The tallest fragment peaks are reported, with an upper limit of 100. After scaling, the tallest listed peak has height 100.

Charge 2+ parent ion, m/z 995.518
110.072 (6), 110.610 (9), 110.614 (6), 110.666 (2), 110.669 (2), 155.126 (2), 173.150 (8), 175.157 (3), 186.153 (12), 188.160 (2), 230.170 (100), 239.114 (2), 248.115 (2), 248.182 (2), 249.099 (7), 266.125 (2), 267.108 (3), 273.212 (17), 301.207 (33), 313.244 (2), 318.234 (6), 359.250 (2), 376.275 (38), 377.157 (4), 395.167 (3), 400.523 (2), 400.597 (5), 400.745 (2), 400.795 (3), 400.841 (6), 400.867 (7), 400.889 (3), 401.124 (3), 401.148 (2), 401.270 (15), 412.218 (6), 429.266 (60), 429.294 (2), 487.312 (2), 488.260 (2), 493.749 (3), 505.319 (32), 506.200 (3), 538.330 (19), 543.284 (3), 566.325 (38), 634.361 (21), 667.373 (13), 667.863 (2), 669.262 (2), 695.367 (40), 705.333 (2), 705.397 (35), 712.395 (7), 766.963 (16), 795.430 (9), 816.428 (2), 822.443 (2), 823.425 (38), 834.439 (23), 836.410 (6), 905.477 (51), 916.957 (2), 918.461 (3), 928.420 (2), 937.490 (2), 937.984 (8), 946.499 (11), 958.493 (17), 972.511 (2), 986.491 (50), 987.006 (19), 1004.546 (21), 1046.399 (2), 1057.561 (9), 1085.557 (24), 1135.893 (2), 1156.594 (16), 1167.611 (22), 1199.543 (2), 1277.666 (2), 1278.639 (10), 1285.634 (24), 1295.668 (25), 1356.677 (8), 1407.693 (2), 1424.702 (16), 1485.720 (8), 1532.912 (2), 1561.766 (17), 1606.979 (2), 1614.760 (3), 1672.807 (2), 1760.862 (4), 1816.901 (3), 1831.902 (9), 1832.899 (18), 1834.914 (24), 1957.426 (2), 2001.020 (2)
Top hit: (+229.16)-AQHEQYVAEAEEK(+229.16), 0.99
Molecular formula: C81[13C]8H138N20[15N]2O29
Intensity explained: 80%
Source protein: CAP-Gly domain-containing linker protein 2 (Clip2, O55156)
Peak labels: y1+ at 376.275, y2+ at 505.319, y3+ at 634.361, y4+ at 705.397, y5+ at 834.439, y6+ at 905.477, y7+ at 1004.546, y8+ at 1167.611, y9+ at 1295.668, y10+ at 1424.702, y11+ at 1561.766, b1+ at 301.207, b2+ at 429.266, b3+ at 566.325, b4+ at 695.367, b5+ at 823.425, b6+ at 986.491, b6++ at 493.749, b7+ at 1085.557, b7++ at 543.284, b8+ at 1156.594, b9+ at 1285.634, b10+ at 1356.677, b11+ at 1485.720, b12+ at 1614.760, y1-NH3+ at 359.250, y2-H2O+ at 487.312, y5-H2O+ at 816.428, y9-H2O+ at 1277.666, y9-NH3+ at 1278.639, y10-NH3+ at 1407.693, y12-NH3+ at 1672.807, y12-H2O++ at 836.410, a1+ at 273.212, a2+ at 401.270, a3+ at 538.330, a4+ at 667.373, a5+ at 795.430, a6+ at 958.493, a7+ at 1057.561, precursor-NH3++ at 987.006, internal-HE-CO at 239.114, internal-HE-H2O at 249.099, internal-QH at 266.125, internal-HE at 267.108, internal-QHE-H2O at 377.157, internal-QHE at 395.167, Imm-H at 110.072, cleaved tag at 230.170

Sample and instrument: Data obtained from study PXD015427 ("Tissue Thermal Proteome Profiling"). The sample derives from Rattus norvegicus. Proteins were proteolysed with trypsin. Recorded with HCD fragmentation (instrument: Q Exactive).